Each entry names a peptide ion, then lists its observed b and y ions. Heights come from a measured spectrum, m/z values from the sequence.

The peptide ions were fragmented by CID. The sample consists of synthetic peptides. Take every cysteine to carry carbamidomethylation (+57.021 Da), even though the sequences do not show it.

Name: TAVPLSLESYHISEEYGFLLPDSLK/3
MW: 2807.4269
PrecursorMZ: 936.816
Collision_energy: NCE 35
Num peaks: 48
272.160 35 b3
336.700 1 y6++
347.229 46 y3
369.213 7 b4
393.242 6 y7++
462.256 20 y4
466.776 6 y8++
482.297 12 b5
495.287 5 y9++
559.309 999 y5
569.329 11 b6
576.819 25 y10++
599.809 5 b11++
641.340 10 y11++
656.351 10 b12++
672.393 806 y6
682.413 18 b7
699.867 14 b13++
749.377 19 y13++
764.388 27 b14++
785.477 419 y7
805.919 39 y14++
811.456 26 b8
828.909 129 b15++
874.449 48 y15++
898.488 21 b9
910.441 310 b16++
955.980 19 y16++
989.567 551 y9
999.496 80 y17++
1012.486 420 b18++
1120.560 93 y19++
1152.630 123 y10
1174.096 13 b21++
1198.610 14 b11
1231.610 23 b22++
1275.126 42 b23++
1281.672 39 y11
1311.694 17 b12
1354.197 10 y24++
1398.726 13 b13
1410.715 19 y12
1497.747 25 y13
1527.769 13 b14
1656.812 20 b15
1747.890 2 y15
1819.875 12 b16
1997.985 2 y17

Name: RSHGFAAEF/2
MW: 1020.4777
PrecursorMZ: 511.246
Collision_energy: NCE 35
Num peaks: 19
166.086 35 y1
244.140 5 b2
293.148 7 b5++
295.129 7 y2
328.667 39 b6++
364.185 60 b7++
366.166 5 y3
381.199 15 b3
428.707 999 b8++
433.196 5 y8++
437.203 617 y4
438.221 21 b4
584.271 3 y5
585.289 26 b5
641.293 5 y6
656.326 27 b6
727.363 57 b7
778.352 8 y7
856.406 31 b8

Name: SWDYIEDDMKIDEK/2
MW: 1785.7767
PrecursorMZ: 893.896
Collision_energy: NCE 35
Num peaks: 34
274.119 93 b2
276.155 177 y2
389.146 396 b3
391.182 170 y3
439.718 8 y7++
497.232 2 y8++
504.266 176 y4
552.209 262 b4
561.753 20 y9++
618.295 44 y10++
632.361 197 y5
642.266 5 b10++
665.293 161 b5
698.808 17 b11++
699.826 465 y11++
756.322 28 b12++
757.340 473 y12++
763.402 483 y6
794.336 103 b6
820.843 62 b13++
850.380 148 y13++
878.429 378 y7
909.362 57 b7
993.456 477 y8
1024.389 157 b8
1122.498 999 y9
1155.430 72 b9
1235.582 615 y10
1283.525 61 b10
1396.609 304 b11
1398.646 239 y11
1511.636 765 b12
1513.673 260 y12
1640.678 144 b13

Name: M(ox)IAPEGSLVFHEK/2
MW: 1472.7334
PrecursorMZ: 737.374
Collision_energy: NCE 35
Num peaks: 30
261.127 138 b2
276.155 14 y2
332.164 254 b3
413.214 39 y3
429.217 11 b4
430.237 59 y7++
458.748 5 y8++
523.269 22 y9++
558.259 34 b5
560.283 142 y4
571.796 121 y10++
599.800 13 b11++
607.314 189 y11++
615.281 71 b6
659.351 95 y5
663.856 45 y12++
664.321 45 b12++
702.313 81 b7
772.435 20 y6
815.397 45 b8
859.467 58 y7
914.465 44 b9
916.489 88 y8
1045.531 44 y9
1061.534 102 b10
1142.584 999 y10
1198.593 33 b11
1213.621 177 y11
1326.705 25 y12
1327.635 22 b12

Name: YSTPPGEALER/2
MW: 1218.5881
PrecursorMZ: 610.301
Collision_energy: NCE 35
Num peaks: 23
175.119 3 y1
251.103 16 b2
304.162 6 y2
309.166 1 y5++
352.150 10 b3
386.203 38 y7++
417.246 9 y3
434.730 999 y8++
449.203 5 b4
485.254 346 y9++
488.283 27 y4
528.770 6 y10++
603.277 3 b6
617.325 6 y5
674.347 21 y6
732.320 17 b7
771.400 110 y7
803.357 5 b8
868.452 291 y8
916.441 7 b9
969.500 53 y9
1045.484 8 b10
1056.532 13 y10

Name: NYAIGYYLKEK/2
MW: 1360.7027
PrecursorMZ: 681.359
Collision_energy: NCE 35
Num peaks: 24
276.155 38 y2
278.114 314 b2
349.151 537 b3
404.250 55 y3
422.234 6 y6++
450.745 16 y7++
462.235 66 b4
507.287 30 y8++
517.334 56 y4
519.256 22 b5
542.805 139 y9++
543.785 131 b9++
608.306 9 b10++
624.337 160 y10++
682.320 1 b6
843.461 131 y6
845.383 34 b7
900.483 999 y7
958.467 24 b8
1013.567 480 y8
1084.604 434 y9
1086.562 89 b9
1215.604 53 b10
1247.667 2 y10